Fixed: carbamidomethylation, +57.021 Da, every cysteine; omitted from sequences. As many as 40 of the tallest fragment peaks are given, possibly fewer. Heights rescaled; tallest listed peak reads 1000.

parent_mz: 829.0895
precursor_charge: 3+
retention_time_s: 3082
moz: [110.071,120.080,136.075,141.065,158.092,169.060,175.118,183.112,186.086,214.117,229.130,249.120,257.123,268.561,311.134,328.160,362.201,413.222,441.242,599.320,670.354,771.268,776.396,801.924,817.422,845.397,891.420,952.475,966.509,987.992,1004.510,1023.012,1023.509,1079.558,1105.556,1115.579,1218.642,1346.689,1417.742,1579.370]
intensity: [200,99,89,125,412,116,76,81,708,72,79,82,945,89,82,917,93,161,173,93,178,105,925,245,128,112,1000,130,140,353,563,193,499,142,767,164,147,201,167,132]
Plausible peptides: {"NAAAIAALQDEAQLTLN(deam)SYIHTR": "99%"}
Mods: deamidation on N17
Molecular formula: C107H173N31O37
Error: -5.7 ppm
Explained intensity: 74%
Protein: Nuclear receptor subfamily 2 group E member 1 (NR2E1, Q9Y466)
Residues: 310-332
Taxon: Homo sapiens
Measured neutral mass: 2484.247 Da
Identified fragments: y7 891.420 | b3 257.123 | y6 776.396 | b4 328.160 | y9 1105.556 | b2 186.086 | y8 1004.510 | a2 158.092 | y11 1346.689 | H immonium 110.071 | y18^2+ 1023.012 | b5 441.242 | y12 1417.742 | y3 413.222 | y10 1218.642 | y19^2+ 1079.558 | b2-17 169.060 | Y immonium 136.075 | b4-17 311.134 | a3 229.130 | y1 175.118 | AAA internal 214.117

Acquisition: Sample organism: Homo sapiens. Protease: trypsin. The peptide ions were fragmented by HCD.